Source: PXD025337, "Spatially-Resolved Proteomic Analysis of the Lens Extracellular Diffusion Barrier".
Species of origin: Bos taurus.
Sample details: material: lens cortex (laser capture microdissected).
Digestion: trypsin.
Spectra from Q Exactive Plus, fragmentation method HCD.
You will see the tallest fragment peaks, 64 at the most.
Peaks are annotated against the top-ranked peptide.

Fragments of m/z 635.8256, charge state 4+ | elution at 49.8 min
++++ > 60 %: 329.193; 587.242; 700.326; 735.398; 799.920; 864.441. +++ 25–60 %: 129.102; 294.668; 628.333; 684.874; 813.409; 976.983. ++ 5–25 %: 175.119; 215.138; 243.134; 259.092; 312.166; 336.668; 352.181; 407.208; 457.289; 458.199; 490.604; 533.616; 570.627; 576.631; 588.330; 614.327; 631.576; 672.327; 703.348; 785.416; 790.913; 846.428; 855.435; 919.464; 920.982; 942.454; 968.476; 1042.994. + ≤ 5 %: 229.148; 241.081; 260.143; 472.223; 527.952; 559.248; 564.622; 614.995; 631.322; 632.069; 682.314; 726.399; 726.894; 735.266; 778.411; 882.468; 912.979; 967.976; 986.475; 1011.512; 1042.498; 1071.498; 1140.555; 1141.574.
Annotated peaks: 175.119 = y1 | 215.138 = int(TL) | 229.148 = y4(2+) | 241.081 = int(EE-18) | 243.134 = int(EI) | 259.092 = int(EE) | 260.143 = int(MK) | 294.668 = y5(2+) | 312.166 = y3-17 | 329.193 = y3 | 352.181 = y6(2+) | 407.208 = b7(2+) | 457.289 = y4 | 458.199 = b4 | 472.223 = int(DMKP) | 490.604 = y13(3+) | 533.616 = y14(3+) | 559.248 = a5 | 576.631 = y15(3+) | 587.242 = b5 | 588.330 = y5 | 614.327 = y16(3+) | 628.333 = y11(2+) | 631.322 = prec-18(4+) | 631.576 = prec-18(4+) isotope | 672.327 = a6 | 682.314 = b6-18 | 684.874 = y12(2+) | 700.326 = b6 | 726.399 = y13-18(2+) | 726.894 = y13-18(2+) isotope | 735.398 = y13(2+) | 785.416 = a7 | 790.913 = y14-18(2+) | 799.920 = y14(2+) | 813.409 = b7 | 846.428 = b15-17(2+) | 855.435 = y15-18(2+) | 864.441 = y15(2+) | 919.464 = b16(2+) | 920.982 = y16(2+) | 942.454 = b8 | 967.976 = b17-18(2+) | 968.476 = b17-18(2+) isotope | 976.983 = b17(2+) | 986.475 = y9 | 1042.498 = b18(2+) | 1042.994 = b18(2+) isotope | 1071.498 = b9
Interpretation: DRADEILEETLLRGPEDMKPGR (0.99)
Monoisotopic mass: 2539.2701 Da; Precursor mass error: +1.3 ppm; Protein match: Filensin (BFSP1, Q06002); Neutral mass: 2539.273 Da; Order not fixed by the main ion series: D1-D4, L12-R13, G14-E16, P20-G21